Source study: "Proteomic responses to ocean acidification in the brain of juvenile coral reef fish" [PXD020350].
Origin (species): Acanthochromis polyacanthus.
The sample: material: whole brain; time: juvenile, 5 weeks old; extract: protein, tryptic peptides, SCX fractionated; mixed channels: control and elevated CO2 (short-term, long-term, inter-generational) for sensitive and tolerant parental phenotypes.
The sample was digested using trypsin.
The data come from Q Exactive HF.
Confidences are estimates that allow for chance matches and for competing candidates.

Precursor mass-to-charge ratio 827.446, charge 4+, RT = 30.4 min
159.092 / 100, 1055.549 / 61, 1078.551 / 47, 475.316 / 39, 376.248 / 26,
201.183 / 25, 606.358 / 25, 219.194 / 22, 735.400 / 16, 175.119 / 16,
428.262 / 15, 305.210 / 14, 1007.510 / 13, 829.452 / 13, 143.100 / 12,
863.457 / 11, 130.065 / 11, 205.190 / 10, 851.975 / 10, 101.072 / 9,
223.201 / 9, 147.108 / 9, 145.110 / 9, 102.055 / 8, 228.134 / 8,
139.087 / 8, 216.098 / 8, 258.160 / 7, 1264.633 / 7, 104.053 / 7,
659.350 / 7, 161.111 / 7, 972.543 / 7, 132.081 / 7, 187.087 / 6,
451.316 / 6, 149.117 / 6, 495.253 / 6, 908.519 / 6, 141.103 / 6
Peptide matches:
* (+304.21)-AVMEQSGAWVQLSQK(+304.21)PEGINLQER | confident, 99%
Observed mass: 3305.755 Da
Stretches of unproven order: S6-G7, S13-K15, P16-E17, G18-I19, N20-E23
Peak assignments: 101.07 imm. Q, 102.06 imm. E, 104.05 imm. M, 159.09 imm. W, 175.12 y1, 216.10 internal QS, 228.13 internal VQ, 305.21 intact tag, 376.25 b1, 475.32 b2, 606.36 b3, 659.35 y5, 735.40 b4, 829.45 y7, 851.98 y12(2+), 863.46 b5, 908.52 y13(2+), 972.54 y14(2+), 1007.51 b7, 1055.55 y9, 1078.55 b8, 1264.63 b9